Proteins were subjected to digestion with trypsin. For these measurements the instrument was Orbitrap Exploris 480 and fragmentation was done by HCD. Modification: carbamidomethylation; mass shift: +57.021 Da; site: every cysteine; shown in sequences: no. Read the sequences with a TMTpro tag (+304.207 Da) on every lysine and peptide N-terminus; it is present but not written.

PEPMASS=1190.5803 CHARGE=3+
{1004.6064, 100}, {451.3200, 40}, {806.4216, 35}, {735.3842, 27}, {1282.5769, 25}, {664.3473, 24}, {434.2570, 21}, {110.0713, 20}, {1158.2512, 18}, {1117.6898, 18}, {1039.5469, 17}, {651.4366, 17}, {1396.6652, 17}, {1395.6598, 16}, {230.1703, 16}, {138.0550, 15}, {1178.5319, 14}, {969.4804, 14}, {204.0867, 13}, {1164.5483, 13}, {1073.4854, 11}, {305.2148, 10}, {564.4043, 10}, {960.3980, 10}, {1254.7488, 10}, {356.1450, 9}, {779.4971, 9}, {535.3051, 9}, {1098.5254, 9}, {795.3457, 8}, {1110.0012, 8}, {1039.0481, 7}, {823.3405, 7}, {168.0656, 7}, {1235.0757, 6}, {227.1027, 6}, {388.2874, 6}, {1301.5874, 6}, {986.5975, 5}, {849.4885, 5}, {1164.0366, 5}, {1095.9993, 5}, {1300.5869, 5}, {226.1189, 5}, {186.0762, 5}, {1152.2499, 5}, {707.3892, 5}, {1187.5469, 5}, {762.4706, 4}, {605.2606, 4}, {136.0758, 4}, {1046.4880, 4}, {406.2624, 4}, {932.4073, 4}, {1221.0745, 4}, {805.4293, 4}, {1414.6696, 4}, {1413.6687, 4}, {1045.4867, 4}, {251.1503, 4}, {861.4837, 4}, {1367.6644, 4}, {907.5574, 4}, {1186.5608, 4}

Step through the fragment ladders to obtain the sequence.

Precursor m/z 1190.5803, charge 3+, neutral mass 3568.719 Da.

y ions in order from the C-terminus, measured from water plus a proton (19.018):
y1 451.3200: +432.3022 = K(+304.21)
y2 564.4043: +113.0843 = L/I
y3 651.4366: +87.0323 = S
y4 779.4971: +128.0605 = Q
y5 907.5574: +128.0603 = Q
y6 1004.6064: +97.0490 = P
y7 1117.6898: +113.0834 = L/I
y8 1254.7488: +137.0590 = H
How far from the last y ion to MH+? 2314.98 = residues left unassigned

From the N-terminus, the b series, with one proton (1.007) as its origin:
b1 434.2570: +433.2497 = E with the terminal +304.21
b2 535.3051: +101.0481 = T
b3 664.3473: +129.0422 = E
b4 735.3842: +71.0369 = A
b5 806.4216: +71.0374 = A
b6 969.4804: +163.0588 = Y
b7 1098.5254: +129.0450 = E

Between the cleavages of b 1098.5254 and y 1254.7488, by the precursor mass: 1217.46 = residues left unassigned

Result: ETEAAYE{1217.46}HLPQQSLK, incomplete where a mass is shown. Each L may be isoleucine.

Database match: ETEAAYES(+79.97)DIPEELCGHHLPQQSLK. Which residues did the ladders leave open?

Gap 1217.46 -> S(+79.97)DIPEELC(+57.02)GH (1217.442)
Calculated mass 3568.704 Da; observed 3568.719 Da.

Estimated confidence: firm, 99%
Assigned peaks:
  110.0713 imm H
  136.0758 imm Y
  226.1189 int PQ
  227.1027 int PE
  251.1503 int HL
  305.2148 whole tag
  356.1450 int PEE
  406.2624 a1
  434.2570 b1
  451.3200 y1
  535.3051 b2
  564.4043 y2
  651.4366 y3
  664.3473 b3
  707.3892 a4
  735.3842 b4
  762.4706 y4-NH3
  779.4971 y4
  806.4216 b5
  861.4837 y12^2
  907.5574 y5
  969.4804 b6
  986.5975 y6-H2O
  1004.6064 y6
  1039.0481 y15^2
  1039.5469 y15^2 M+1
  1098.5254 b7
  1117.6898 y7
  1254.7488 y8
  1282.5769 b9-H3PO4
  1395.6598 b10-H3PO4
  1396.6652 b10-H3PO4 M+1